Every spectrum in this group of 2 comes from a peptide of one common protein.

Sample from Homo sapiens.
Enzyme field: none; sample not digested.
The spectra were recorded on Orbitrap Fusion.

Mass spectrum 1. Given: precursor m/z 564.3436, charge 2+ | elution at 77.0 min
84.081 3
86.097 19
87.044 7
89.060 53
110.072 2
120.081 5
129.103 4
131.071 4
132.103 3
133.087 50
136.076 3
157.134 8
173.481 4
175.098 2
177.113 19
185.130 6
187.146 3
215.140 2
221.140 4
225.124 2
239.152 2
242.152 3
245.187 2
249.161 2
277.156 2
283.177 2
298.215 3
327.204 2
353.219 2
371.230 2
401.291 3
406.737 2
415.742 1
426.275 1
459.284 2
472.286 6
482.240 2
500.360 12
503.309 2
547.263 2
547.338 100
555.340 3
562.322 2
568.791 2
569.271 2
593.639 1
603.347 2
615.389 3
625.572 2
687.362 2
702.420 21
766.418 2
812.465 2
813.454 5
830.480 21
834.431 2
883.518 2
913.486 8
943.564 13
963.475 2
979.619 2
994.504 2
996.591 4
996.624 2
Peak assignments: 132.10 [y1], 245.19 [y2], 401.29 [y3], 500.36 [y4], 615.39 [y5], 702.42 [y6], 830.48 [y7], 415.74 [y7^2], 943.56 [y8], 472.29 [y8^2], 185.13 [b2], 298.22 [b3], 426.28 [b4], 996.59 [b9], 812.47 [y7-H2O], 813.45 [y7-NH3], 406.74 [y7-H2O^2], 157.13 [a2], 555.34 [prec-H2O^2], 86.10 [Imm-L/I]
First choice: ALLQSDVRLL
Match probability: 0.99

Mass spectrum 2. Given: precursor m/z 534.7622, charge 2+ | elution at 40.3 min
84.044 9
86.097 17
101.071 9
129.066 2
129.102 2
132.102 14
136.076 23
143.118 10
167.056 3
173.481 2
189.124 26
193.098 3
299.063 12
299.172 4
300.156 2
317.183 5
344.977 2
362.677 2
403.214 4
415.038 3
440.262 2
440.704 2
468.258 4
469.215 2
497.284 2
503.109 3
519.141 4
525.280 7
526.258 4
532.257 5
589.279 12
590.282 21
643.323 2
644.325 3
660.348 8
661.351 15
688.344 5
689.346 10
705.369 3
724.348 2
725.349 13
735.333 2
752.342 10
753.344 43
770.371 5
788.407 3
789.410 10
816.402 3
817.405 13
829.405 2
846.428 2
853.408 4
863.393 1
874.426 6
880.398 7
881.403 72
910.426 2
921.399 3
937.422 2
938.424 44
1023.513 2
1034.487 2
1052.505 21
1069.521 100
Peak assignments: 132.10 [y1], 189.12 [y2], 317.18 [y3], 403.21 [b3], 532.26 [b4], 589.28 [b5], 752.34 [b6], 880.40 [b7], 440.70 [b7^2], 937.42 [b8], 469.22 [b8^2], 299.17 [y3-H2O], 300.16 [y3-NH3], 468.26 [b4-CH4SO], 525.28 [b5-CH4SO], 688.34 [b6-CH4SO], 816.40 [b7-CH4SO], 724.35 [a6], 84.04 [Imm-E-H2O], 86.10 [Imm-L/I], 101.07 [Imm-Q], 136.08 [Imm-Y]
First choice: RM(ox)VEGYQGL
Match probability: 0.99

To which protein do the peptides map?
Plectin (PLEC, Q15149).